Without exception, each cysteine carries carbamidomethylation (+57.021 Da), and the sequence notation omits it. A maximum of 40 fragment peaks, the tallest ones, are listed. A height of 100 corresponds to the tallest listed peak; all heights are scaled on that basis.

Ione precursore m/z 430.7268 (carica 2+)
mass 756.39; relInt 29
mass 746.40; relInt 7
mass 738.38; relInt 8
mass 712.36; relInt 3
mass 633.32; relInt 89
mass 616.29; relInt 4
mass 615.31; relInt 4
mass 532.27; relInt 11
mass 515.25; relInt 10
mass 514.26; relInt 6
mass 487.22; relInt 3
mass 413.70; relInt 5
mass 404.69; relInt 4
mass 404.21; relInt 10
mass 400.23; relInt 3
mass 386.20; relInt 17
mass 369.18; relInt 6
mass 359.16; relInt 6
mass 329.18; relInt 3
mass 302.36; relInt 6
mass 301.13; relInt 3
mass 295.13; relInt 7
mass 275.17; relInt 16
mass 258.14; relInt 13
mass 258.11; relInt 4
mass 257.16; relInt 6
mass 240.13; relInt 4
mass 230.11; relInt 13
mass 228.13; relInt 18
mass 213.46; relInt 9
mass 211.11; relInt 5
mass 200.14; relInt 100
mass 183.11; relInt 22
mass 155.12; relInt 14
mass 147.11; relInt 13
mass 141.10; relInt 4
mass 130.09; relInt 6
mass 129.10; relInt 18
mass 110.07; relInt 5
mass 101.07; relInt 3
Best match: NLTQEQK - very strong, 99%
Molecular formula: C35H61N11O14; Error: -1.0 ppm; Cleavages seen: 6 of 6; Cleavage: one end was not made by the enzyme; Order not shown by the fragments: none
Explained peaks:
mass 756.39; relInt 29; label n/a
mass 746.40; relInt 7; label y6
mass 738.38; relInt 8; label n/a
mass 712.36; relInt 3; label n/a
mass 633.32; relInt 89; label y5
mass 616.29; relInt 4; label y5-NH3
mass 615.31; relInt 4; label y5-H2O
mass 532.27; relInt 11; label y4
mass 515.25; relInt 10; label y4-NH3
mass 514.26; relInt 6; label y4-H2O
mass 487.22; relInt 3; label internal-TQEQ
mass 413.70; relInt 5; label n/a
mass 404.69; relInt 4; label n/a
mass 404.21; relInt 10; label y3
mass 400.23; relInt 3; label n/a
mass 386.20; relInt 17; label y3-H2O
mass 369.18; relInt 6; label n/a
mass 359.16; relInt 6; label internal-TQE
mass 329.18; relInt 3; label b3
mass 302.36; relInt 6; label n/a
mass 301.13; relInt 3; label n/a
mass 295.13; relInt 7; label n/a
mass 275.17; relInt 16; label y2
mass 258.14; relInt 13; label y2-NH3
mass 258.11; relInt 4; label internal-QE
mass 257.16; relInt 6; label y2-H2O
mass 240.13; relInt 4; label n/a
mass 230.11; relInt 13; label internal-TQ
mass 228.13; relInt 18; label b2
mass 213.46; relInt 9; label n/a
mass 211.11; relInt 5; label b2-NH3
mass 200.14; relInt 100; label a2
mass 183.11; relInt 22; label n/a
mass 155.12; relInt 14; label n/a
mass 147.11; relInt 13; label y1
mass 141.10; relInt 4; label n/a
mass 130.09; relInt 6; label y1-NH3
mass 129.10; relInt 18; label y1-H2O
mass 110.07; relInt 5; label n/a
mass 101.07; relInt 3; label immonium Q

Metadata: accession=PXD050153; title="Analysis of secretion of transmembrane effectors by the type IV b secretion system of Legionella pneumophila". This one is from Legionella pneumophila. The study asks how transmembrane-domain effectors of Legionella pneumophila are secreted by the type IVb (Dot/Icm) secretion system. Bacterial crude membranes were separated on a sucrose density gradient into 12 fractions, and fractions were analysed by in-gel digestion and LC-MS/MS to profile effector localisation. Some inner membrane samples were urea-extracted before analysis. The digestion used trypsin. MS2 spectra: HCD, acquired on Q Exactive.